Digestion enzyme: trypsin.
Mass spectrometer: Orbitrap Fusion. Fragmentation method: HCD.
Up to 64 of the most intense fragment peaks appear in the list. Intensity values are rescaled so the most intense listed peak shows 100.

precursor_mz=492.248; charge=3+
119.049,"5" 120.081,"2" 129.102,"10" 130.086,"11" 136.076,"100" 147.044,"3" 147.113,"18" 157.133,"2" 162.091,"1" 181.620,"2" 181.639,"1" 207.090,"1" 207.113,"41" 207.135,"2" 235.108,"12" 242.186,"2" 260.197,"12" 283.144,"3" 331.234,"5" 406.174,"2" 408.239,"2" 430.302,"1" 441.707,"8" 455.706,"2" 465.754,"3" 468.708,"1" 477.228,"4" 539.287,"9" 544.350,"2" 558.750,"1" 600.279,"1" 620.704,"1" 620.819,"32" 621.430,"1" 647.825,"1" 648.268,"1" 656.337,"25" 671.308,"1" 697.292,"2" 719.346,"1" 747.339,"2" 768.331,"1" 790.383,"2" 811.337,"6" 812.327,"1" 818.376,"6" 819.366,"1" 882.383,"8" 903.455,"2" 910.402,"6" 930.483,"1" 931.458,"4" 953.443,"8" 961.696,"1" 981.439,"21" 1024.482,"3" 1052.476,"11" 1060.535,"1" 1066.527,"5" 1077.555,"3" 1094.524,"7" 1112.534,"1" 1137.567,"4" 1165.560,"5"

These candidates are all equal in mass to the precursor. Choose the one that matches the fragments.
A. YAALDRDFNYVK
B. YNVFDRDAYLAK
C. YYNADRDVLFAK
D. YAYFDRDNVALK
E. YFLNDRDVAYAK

Answer: D (YAYFDRDNVALK). Ion matches (b and y): 4 for A, 6 for B, 2 for C, 11 for D and 3 for E.

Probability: 99%
Fragment matches: y(1) 147.113, y(2) 260.197, y(3) 331.234, y(4) 430.302, y(5) 544.350, y(7) 2+ 408.239, y(8) 2+ 465.754, y(9) 2+ 539.287, y(10) 2+ 620.819, y(11) 2+ 656.337, b(2) 235.108, y(1)-H2O 129.102, y(1)-NH3 130.086, y(2)-H2O 242.186, y(9)-NH3 1060.535, y(11)-NH3 2+ 647.825, a(2) 207.113, immonium F 120.081, immonium Y 136.076